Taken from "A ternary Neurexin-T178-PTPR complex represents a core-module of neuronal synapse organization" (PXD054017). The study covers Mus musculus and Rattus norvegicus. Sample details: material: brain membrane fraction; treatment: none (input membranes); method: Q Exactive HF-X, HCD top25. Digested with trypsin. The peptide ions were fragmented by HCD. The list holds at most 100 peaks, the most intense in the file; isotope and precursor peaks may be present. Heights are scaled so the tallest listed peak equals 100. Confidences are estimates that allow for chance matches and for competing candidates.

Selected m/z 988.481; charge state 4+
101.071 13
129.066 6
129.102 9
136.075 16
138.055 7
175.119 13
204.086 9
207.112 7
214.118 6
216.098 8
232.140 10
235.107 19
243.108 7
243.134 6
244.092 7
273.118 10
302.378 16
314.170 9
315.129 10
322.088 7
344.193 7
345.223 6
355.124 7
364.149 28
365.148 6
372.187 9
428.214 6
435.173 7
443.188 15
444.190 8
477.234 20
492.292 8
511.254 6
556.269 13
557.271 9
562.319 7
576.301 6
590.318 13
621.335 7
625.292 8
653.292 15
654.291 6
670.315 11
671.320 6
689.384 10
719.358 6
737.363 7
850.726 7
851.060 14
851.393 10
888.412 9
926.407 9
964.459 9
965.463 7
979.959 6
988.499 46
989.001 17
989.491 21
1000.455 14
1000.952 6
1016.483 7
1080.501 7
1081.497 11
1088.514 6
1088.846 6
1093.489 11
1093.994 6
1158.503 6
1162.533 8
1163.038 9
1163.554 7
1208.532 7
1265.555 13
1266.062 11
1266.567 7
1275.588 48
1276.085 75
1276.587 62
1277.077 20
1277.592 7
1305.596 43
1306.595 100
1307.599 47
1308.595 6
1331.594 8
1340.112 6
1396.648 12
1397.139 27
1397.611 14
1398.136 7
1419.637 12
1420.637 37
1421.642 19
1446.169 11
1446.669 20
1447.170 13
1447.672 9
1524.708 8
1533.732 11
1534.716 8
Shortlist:
- YAELLVSQGVVNQPEYEEEISKYDKIC(cam)E(me)EAFTR	80%
- YAELLVSQGVVNQPEYEEEISKYDKIC(cam)EE(me)AFTR	5%
Measured neutral mass: 3949.895 Da
Peak labels (top candidate):
* 101.071 = imm Q
* 136.075 = imm Y
* 175.119 = y1
* 207.112 = a2
* 235.107 = b2
* 273.118 = internal-SQG
* 314.170 = internal-AEL
* 364.149 = b3
* 365.148 = b3 M+1
* 372.187 = internal-VSQG
* 428.214 = y10^3+
* 477.234 = b4
* 562.319 = a5
* 590.318 = b5
* 689.384 = b6
* 850.726 = y20^3+
* 851.060 = y20^3+ M+1
* 851.393 = y20^3+ M+2
* 926.407 = y7
* 964.459 = y23^3+
* 1016.483 = y16^2+
* 1162.533 = y18^2+
* 1163.038 = y18^2+ M+1
* 1163.554 = y18^2+ M+2
* 1265.555 = y10-NH3
* 1266.567 = y10-NH3 M+1
* 1275.588 = y20^2+
* 1276.085 = y20^2+ M+1
* 1276.587 = y20^2+ M+2
* 1277.077 = y20^2+ M+3
* 1396.648 = y22^2+
* 1397.139 = y22^2+ M+1
* 1446.169 = y23^2+
* 1446.669 = y23^2+ M+1
* 1447.170 = y23^2+ M+2
* 1447.672 = y23^2+ M+3